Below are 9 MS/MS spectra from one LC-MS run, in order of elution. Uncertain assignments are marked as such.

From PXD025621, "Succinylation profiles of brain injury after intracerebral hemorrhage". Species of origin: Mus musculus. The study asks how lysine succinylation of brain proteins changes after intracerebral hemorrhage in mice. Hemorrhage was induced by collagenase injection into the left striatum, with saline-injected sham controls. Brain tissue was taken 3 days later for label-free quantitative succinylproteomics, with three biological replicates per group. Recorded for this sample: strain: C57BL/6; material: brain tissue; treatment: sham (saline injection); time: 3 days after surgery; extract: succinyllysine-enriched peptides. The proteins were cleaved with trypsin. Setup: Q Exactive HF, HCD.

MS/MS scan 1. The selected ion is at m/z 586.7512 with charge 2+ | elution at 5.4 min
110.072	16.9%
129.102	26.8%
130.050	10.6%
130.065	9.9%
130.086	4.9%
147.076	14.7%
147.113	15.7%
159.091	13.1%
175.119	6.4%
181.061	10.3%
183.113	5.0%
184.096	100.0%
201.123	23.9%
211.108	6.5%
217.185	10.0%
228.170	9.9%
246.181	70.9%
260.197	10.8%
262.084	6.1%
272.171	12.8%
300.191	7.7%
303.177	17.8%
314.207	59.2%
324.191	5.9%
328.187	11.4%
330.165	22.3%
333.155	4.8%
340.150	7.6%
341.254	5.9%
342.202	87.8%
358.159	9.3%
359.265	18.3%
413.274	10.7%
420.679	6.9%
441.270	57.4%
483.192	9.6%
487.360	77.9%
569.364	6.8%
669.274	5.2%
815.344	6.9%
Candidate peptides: {"K[Succinyl]EGSSHNWQ": "unlikely"}
Peaks accounted for: 110.072: imm. H | 130.050: y1-NH3 | 147.076: y1 | 159.091: imm. W | 201.123: a1 | 330.165: a2 | 333.155: y2 | 340.150: b2-H2O | 358.159: b2 | 420.679: b7²⁺ | 815.344: y7

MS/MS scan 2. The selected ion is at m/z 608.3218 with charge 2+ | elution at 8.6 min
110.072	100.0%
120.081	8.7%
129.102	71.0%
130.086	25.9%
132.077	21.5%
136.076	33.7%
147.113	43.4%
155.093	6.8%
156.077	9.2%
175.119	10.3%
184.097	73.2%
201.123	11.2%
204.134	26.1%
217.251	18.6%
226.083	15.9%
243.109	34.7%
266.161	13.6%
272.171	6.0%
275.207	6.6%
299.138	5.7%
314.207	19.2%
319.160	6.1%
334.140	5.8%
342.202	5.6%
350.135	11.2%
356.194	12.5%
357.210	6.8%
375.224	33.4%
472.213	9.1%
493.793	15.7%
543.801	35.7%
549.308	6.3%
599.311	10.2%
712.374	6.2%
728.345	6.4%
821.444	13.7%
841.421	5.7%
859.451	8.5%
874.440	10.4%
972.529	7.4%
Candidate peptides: {"NQILQNEK[Succinyl]K picked at isotope +1": "probable"}
Modified residues: succinylation on K8 | Backbone bonds with an ion: 4 of 8 | From protein: Myosin-10 (Myh10, Q61879) | Order not shown by the fragments: N1-Q2, L4-E7
Peaks accounted for: 129.102: y1-H2O | 130.086: y1-NH3 | 147.113: y1 | 226.083: b2-NH3 | 243.109: b2 | 356.194: b3 | 375.224: y2 | 599.311: precursor-NH3²⁺ | 859.451: y6 | 972.529: y7

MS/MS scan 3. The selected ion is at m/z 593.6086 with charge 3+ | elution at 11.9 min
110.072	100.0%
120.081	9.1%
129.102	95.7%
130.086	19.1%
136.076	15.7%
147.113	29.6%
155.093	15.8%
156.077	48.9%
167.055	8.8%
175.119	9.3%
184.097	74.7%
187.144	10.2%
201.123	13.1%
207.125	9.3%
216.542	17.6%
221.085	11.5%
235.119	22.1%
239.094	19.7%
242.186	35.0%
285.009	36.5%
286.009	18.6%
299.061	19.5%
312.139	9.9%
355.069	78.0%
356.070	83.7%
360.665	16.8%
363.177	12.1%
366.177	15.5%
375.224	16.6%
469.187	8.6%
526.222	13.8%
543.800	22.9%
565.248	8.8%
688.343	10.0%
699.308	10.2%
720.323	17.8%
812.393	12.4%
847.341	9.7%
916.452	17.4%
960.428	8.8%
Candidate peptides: {"C[Carbamidomethyl]GTHYK[Succinyl]LVPHQMAH": "possible"}
Peaks accounted for: 110.072: imm. H | 136.076: imm. Y | 156.077: y1 | 312.139: y5²⁺ | 360.665: y6²⁺ | 363.177: int. PHQ | 469.187: y4-NH3 | 720.323: y6 | 847.341: b6 | 960.428: b7

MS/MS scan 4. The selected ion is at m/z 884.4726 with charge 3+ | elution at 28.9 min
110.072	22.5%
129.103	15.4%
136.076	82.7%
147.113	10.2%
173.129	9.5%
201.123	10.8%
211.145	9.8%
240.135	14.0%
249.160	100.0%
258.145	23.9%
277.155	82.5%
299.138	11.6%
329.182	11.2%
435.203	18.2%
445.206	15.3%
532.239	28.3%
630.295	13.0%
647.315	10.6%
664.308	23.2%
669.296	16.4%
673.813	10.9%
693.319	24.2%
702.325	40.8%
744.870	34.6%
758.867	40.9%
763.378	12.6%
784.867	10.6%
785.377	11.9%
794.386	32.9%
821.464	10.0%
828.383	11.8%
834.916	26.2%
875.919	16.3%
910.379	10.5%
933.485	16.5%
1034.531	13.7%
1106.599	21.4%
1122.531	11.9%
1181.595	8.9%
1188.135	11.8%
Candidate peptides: {"IYYPKRPNK[Succinyl]PLFTGLVTQC[Carbamidomethyl]QK": "likely", "IYYPK[Succinyl]RPNKPLFTGLVTQC[Carbamidomethyl]QK": "unlikely"}
The doubt is over which residue is modified.
From protein: NAD(P)H-hydrate epimerase (Naxe, Q8K4Z3)
Peaks accounted for, assuming the first: 129.103: y1-H2O | 136.076: imm. Y | 147.113: y1 | 173.129: int. VT-CO | 201.123: int. VT | 211.145: int. PL | 249.160: a2 | 258.145: y2-NH3 | 277.155: b2 | 329.182: int. VTQ | 435.203: y3 | 664.308: y5 | 763.378: y6 | 821.464: b6 | 933.485: y8 | 1034.531: y9 | 1106.599: y18²⁺ | 1181.595: y10 | 1188.135: y19²⁺

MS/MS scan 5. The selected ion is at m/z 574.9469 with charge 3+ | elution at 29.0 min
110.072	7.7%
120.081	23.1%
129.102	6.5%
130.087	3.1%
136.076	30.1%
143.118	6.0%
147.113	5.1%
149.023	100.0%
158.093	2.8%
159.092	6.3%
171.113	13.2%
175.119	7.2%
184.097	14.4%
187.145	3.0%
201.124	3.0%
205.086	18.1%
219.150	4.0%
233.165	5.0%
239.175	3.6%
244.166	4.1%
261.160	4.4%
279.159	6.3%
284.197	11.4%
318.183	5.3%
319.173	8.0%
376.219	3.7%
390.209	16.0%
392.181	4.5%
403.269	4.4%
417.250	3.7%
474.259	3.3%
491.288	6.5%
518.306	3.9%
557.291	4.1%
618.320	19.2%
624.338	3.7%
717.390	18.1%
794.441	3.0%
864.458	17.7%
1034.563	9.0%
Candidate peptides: {"YK[Succinyl]VC[Carbamidomethyl]NYGLTFTQK picked at isotope +1": "possible"}
Peaks accounted for: 120.081: imm. F | 129.102: y1-H2O | 130.087: y1-NH3 | 136.076: imm. Y | 147.113: y1 | 376.219: y3 | 392.181: b2 | 624.338: y5 | 794.441: y7

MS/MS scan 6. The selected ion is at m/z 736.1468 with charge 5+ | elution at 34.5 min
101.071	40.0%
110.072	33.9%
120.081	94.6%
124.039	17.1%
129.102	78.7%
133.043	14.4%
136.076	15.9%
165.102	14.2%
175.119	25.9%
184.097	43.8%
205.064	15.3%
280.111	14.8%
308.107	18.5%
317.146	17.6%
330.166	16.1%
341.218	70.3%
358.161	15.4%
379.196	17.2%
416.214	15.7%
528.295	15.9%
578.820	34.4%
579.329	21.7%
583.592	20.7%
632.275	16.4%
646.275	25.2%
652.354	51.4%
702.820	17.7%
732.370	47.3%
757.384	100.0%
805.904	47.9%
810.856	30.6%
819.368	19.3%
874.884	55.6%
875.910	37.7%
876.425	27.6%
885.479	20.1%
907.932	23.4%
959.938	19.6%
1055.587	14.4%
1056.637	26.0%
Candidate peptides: {"K[Succinyl]EGSSHNWQHITDQIGM[Oxidation]FC[Carbamidomethyl]FTGLKPEQVER picked at isotope +1": "probable"}
Modified residues: succinylation on K1, oxidation on M17 and carbamidomethylation on C19 | Backbone bonds with an ion: 15 of 29 | From protein: Aspartate aminotransferase, mitochondrial (Got2, P05202) | Order not shown by the fragments: K1-E2, G3-H10, T12-D13, G22-L23, P25-E29
Peaks accounted for: 101.071: imm. Q | 110.072: imm. H | 120.081: imm. F | 133.043: imm. C(cam) | 175.119: y1 | 205.064: int. GM[Oxidation] | 280.111: int. FC[Carbamidomethyl]-CO | 308.107: int. FC[Carbamidomethyl] | 330.166: a2 | 358.161: b2 | 379.196: y6²⁺ | 528.295: y9²⁺ | 578.820: y10²⁺ | 583.592: b14³⁺ | 646.275: b10²⁺ | 652.354: y11²⁺ | 702.820: b11²⁺ | 732.370: y12²⁺ | 757.384: y6 | 805.904: y13²⁺ | 810.856: b13²⁺ | 874.884: b14²⁺ | 885.479: y7 | 907.932: y15²⁺ | 959.938: b16²⁺ | 1055.587: y9

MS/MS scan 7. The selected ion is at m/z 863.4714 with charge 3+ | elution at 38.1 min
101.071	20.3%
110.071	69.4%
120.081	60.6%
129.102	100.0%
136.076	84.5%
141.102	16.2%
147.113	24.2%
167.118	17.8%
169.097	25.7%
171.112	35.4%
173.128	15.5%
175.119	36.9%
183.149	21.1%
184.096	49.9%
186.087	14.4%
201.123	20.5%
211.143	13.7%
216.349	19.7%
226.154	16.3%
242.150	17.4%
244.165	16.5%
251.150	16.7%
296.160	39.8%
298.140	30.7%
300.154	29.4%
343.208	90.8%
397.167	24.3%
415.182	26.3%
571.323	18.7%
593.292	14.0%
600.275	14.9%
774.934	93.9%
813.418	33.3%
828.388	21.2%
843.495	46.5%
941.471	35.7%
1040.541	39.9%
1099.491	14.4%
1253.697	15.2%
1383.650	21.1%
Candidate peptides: {"HYAK[Succinyl]VELVPPTPAEIPTAIQSVK": "possible"}
Peaks accounted for: 101.071: imm. Q | 110.071: imm. H | 129.102: y1-H2O | 136.076: imm. Y | 147.113: y1 | 296.160: int. PPT | 298.140: int. PAE | 593.292: int. PPTPAE | 600.275: b4 | 774.934: y15²⁺ | 828.388: b6 | 843.495: y8 | 941.471: b7 | 1040.541: b8 | 1253.697: y12

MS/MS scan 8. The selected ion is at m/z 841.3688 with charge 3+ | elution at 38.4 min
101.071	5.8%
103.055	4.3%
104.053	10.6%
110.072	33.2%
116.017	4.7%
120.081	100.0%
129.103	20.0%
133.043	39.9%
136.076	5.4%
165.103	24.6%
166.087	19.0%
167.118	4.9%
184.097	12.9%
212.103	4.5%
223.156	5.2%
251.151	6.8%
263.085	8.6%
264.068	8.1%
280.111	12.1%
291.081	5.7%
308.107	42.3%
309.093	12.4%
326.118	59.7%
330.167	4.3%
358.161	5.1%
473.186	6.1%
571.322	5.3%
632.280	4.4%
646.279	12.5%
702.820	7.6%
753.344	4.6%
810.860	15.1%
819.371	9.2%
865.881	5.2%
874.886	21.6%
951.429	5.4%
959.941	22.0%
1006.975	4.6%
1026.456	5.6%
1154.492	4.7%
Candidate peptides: {"K[Succinyl]EGSSHNWQHITDQIGMFC[Carbamidomethyl]F": "probable"}
Modified residues: succinylation on K1 and carbamidomethylation on C19 | Mass error: +2.2 ppm | Backbone bonds with an ion: 11 of 19 | From protein: Aspartate aminotransferase, mitochondrial (Got2, P05202) | Order not shown by the fragments: K1-E2, G3-Q9, I15-G16
Peaks accounted for: 101.071: imm. Q | 104.053: imm. M | 110.072: imm. H | 120.081: imm. F | 133.043: imm. C(cam) | 166.087: y1 | 223.156: int. HI-CO | 251.151: int. HI | 308.107: y2-H2O | 326.118: y2 | 330.167: a2 | 358.161: b2 | 473.186: y3 | 646.279: b10²⁺ | 702.820: b11²⁺ | 753.344: b12²⁺ | 810.860: b13²⁺ | 865.881: b14-H2O²⁺ | 874.886: b14²⁺ | 951.429: b16-NH3²⁺ | 959.941: b16²⁺ | 1154.492: b9

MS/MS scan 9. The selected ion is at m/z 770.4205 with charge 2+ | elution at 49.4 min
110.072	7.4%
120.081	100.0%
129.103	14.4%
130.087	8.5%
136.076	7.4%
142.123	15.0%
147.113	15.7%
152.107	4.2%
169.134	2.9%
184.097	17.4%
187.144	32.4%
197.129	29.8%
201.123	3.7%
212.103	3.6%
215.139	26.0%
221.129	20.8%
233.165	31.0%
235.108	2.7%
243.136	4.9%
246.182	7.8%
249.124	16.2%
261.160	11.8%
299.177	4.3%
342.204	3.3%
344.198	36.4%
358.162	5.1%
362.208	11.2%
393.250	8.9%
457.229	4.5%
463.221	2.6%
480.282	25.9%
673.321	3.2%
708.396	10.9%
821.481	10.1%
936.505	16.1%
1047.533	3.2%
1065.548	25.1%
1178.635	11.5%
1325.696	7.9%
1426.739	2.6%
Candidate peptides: {"ITFLEDLK[Succinyl]SFVK": "probable"}
Modified residues: succinylation on K8 | Mass error: +2.1 ppm | Backbone bonds with an ion: 11 of 11 | From protein: Complement component 1 Q subcomponent-binding protein, mitochondrial (C1qbp, O35658) | Order not shown by the fragments: none
Peaks accounted for: 120.081: imm. F | 129.103: y1-H2O | 130.087: y1-NH3 | 147.113: y1 | 187.144: a2 | 197.129: b2-H2O | 215.139: b2 | 221.129: int. TF-CO | 233.165: int. FL-CO | 235.108: int. SF | 243.136: int. LE | 246.182: y2 | 249.124: int. TF | 261.160: int. FL | 342.204: int. LK[Succinyl] | 344.198: b3-H2O | 358.162: int. LED | 362.208: b3 | 393.250: y3 | 457.229: int. DLK[Succinyl] | 463.221: int. K[Succinyl]SF | 480.282: y4 | 708.396: y5 | 821.481: y6 | 936.505: y7 | 1047.533: y8-H2O | 1065.548: y8 | 1178.635: y9 | 1325.696: y10 | 1426.739: y11